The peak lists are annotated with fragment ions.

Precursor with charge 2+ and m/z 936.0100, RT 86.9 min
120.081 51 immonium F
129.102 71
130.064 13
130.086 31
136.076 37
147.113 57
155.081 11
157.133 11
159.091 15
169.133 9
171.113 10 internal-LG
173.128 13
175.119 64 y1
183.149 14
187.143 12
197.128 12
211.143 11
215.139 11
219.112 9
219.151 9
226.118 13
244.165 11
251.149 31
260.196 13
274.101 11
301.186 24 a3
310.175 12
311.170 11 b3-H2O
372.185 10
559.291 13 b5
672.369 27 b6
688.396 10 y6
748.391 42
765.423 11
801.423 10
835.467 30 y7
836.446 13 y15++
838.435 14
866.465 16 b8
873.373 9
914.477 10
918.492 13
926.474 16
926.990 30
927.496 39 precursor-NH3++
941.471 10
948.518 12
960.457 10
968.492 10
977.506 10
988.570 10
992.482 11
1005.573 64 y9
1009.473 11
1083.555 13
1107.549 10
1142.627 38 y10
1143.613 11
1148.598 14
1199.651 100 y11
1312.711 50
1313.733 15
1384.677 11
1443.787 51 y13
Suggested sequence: KAEVMLGHGLFSLLAER
ID confidence: secure, 99%
Formula: C84H139N23O23S
Theoretical neutral mass: 1870.0135 Da
Mass error: -4.3 ppm
Explained intensity: 41%
Cleavages seen: 9 of 16
Protein match: Lipopolysaccharide-responsive and beige-like anchor protein (LRBA, P50851)
Species: Homo sapiens
Precursor neutral mass: 1870.005 Da

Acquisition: The sample was prepared from Homo sapiens. Sample details: run type: fraction series; strain: HEK293; material: cells; dose: 1 mg peptide; fraction: 04. Digestion enzyme: trypsin. The experiment used HCD for fragmentation.